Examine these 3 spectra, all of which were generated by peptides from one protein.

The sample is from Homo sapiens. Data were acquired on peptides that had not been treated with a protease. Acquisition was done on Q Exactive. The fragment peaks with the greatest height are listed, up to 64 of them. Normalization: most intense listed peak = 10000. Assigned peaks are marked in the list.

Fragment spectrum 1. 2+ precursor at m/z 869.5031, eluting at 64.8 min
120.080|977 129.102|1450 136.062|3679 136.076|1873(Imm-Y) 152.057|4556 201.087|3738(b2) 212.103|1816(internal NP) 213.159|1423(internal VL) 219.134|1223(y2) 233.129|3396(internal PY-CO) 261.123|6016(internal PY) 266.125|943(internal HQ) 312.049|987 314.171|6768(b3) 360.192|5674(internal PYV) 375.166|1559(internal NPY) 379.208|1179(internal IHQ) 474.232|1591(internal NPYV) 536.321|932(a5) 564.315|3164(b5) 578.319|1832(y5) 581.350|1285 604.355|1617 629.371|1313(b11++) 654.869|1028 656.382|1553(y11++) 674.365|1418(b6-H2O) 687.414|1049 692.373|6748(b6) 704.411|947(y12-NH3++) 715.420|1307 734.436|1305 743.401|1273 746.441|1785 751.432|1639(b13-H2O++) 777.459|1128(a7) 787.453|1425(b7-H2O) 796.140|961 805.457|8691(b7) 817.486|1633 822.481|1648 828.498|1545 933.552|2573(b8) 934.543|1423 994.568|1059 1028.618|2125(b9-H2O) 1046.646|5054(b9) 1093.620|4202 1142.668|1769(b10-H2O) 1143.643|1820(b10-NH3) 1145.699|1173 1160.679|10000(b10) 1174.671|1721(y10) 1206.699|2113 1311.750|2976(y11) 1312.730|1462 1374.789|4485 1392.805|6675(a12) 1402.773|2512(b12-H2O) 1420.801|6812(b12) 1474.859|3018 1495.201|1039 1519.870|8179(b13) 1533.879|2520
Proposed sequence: EALIHQLKINPYVLS, firm, 99%

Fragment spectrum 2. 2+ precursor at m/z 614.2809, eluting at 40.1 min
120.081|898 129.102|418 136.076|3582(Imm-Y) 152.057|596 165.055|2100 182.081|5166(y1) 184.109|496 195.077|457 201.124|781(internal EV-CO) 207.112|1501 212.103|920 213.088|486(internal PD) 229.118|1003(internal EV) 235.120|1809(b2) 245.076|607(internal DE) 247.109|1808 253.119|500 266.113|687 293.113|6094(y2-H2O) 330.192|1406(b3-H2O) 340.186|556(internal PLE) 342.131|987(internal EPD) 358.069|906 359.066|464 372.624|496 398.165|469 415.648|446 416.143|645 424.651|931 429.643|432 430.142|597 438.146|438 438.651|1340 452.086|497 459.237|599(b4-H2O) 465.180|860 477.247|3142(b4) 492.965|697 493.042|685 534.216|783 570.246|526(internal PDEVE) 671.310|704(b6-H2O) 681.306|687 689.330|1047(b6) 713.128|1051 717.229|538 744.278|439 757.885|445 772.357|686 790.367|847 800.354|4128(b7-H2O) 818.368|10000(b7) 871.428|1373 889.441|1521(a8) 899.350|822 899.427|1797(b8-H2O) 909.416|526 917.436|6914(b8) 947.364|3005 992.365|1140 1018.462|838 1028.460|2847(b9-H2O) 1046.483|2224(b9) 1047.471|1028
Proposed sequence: HPLEPDEVEY, firm, 99%

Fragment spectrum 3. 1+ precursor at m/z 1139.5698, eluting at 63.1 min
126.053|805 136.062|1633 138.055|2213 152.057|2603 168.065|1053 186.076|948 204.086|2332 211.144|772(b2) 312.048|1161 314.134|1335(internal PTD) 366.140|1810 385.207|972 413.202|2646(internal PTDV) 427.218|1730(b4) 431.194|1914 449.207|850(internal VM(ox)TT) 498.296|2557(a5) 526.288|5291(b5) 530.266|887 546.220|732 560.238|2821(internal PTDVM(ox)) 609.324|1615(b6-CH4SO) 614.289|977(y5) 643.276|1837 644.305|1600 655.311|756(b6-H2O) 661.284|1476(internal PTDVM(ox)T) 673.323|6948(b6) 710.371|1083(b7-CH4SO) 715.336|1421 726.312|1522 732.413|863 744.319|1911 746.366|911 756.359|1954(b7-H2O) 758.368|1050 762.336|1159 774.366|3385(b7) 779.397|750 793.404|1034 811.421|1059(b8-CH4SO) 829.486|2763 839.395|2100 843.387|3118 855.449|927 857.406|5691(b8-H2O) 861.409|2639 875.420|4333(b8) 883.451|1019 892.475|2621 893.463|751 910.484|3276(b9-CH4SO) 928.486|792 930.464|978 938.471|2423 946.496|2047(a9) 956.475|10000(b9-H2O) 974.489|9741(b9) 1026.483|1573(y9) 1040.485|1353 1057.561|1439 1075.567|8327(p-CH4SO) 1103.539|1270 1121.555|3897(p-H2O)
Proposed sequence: LPTDVM(ox)TTVF, firm, 99%

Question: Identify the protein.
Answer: Leucyl-cystinyl aminopeptidase (LNPEP, Q9UIQ6).

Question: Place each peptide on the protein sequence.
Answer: HPLEPDEVEY (37-46), EALIHQLKINPYVLS (710-724), LPTDVMTTVF (855-864).

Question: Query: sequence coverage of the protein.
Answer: 35 of 1025 residues covered (3%).